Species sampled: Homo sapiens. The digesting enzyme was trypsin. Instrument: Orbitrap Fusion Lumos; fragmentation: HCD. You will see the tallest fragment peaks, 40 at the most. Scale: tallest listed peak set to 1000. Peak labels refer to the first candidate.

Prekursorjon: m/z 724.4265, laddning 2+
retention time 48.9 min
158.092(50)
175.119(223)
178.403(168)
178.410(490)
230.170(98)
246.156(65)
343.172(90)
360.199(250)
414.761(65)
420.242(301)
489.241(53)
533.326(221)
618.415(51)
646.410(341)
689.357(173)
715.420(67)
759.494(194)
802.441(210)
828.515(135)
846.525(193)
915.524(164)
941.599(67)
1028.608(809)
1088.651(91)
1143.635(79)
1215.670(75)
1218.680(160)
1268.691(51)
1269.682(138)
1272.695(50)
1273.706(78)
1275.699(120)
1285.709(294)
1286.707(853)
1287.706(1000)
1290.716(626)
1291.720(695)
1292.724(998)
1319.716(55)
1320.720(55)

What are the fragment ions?
175.119 (y1), 246.156 (y2), 360.199 (y3), 489.241 (y4), 689.357 (y6), 802.441 (y7), 915.524 (y8), 1028.608 (y9), 420.242 (b1), 533.326 (b2), 646.410 (b3), 759.494 (b4), 846.525 (b5), 1088.651 (b7), 158.092 (y1-17), 343.172 (y3-17), 828.515 (b5-18), 941.599 (b6-18), 618.415 (a3), 715.420 (precursor-18^2+)

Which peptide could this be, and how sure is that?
{"[TMTpro]-DLIISIENAR": "99%"}

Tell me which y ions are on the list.
y1, y2, y3, y4, y6, y7, y8 and y9.

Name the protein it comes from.
H(+)/Cl(-) exchange transporter 5 (CLCN5, P51795), residues 709 to 718.

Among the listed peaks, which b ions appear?
b1, b2, b3, b4, b5 and b7.